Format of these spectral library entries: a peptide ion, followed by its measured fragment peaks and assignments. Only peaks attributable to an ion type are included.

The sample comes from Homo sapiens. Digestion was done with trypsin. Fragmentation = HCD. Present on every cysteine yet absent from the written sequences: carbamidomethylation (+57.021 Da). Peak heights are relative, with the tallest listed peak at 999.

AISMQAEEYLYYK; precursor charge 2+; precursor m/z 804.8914
157.135 999 a2
185.130 486 b2
254.153 131 b3-H2O
272.162 545 b3
310.179 158 y2
385.190 128 b4-H2O
418.178 137 int SMQA
473.242 230 y3
586.326 168 y4
749.396 149 y5
878.423 176 y6
1007.484 492 y7
1078.520 552 y8
1189.551 187 y9-NH3
1206.578 182 y9
1424.634 382 y11
Match confidence: almost certain

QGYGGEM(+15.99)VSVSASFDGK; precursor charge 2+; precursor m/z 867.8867
120.081 22 imm F
129.102 74 y1-H2O
130.087 21 y1-NH3
136.076 220 imm Y
147.113 64 y1
158.093 35 a2
168.076 43 b2-H2O
186.088 172 b2
186.124 37 y2-H2O
204.134 447 y2
244.093 41 int GGE
319.160 285 y3
332.124 171 b3-NH3
334.106 60 int GEM(+15.99)
349.150 223 b3
388.162 43 b4-H2O
389.146 151 b4-NH3
391.128 195 int GGEM(+15.99)
406.176 38 b4
446.166 86 b5-NH3
466.233 253 y4
553.262 344 y5
575.211 255 b6-NH3
624.300 197 y6
711.332 823 y7
722.248 304 b7-NH3
739.274 54 b7
810.401 282 y8
858.877 667 prec-H2O²⁺
897.432 999 y9
1079.544 78 y11-CH4SO
1143.534 223 y11
1322.631 75 y14-CH4SO
1329.601 74 y13
Match confidence: almost certain